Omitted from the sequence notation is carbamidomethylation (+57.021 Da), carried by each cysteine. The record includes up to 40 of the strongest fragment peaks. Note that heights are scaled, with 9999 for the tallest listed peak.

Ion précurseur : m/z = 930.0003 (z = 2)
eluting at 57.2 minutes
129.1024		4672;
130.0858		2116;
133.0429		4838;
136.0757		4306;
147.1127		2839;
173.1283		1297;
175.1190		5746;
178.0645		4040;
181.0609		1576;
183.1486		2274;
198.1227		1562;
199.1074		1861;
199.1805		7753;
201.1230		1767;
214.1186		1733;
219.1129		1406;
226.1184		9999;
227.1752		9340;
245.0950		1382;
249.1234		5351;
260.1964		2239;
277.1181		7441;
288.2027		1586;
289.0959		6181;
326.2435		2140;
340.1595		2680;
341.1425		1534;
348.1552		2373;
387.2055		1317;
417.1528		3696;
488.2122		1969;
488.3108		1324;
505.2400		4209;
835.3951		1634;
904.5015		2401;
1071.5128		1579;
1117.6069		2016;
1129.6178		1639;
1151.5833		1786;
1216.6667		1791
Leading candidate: IICQQVNVSSLEEVIK (0.99)
Modified residues: only the fixed ones; Calculated mass: 1857.9870 Da; Intensity explained: 36%; Bonds covered: 8 of 15; Precursor neutral mass: 1857.986 Da
Marked peaks:
147.1127 y(1)
260.1964 y(2)
488.3108 y(4)
904.5015 y(8)
1117.6069 y(10)
1216.6667 y(11)
227.1752 b(2)
387.2055 b(3)
129.1024 y(1)-H2O
130.0858 y(1)-NH3
199.1805 a(2)
417.1528 int CQQ
133.0429 Imm-C(cam)

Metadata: Proteolysis was carried out with trypsin. Fragment ions were generated by HCD.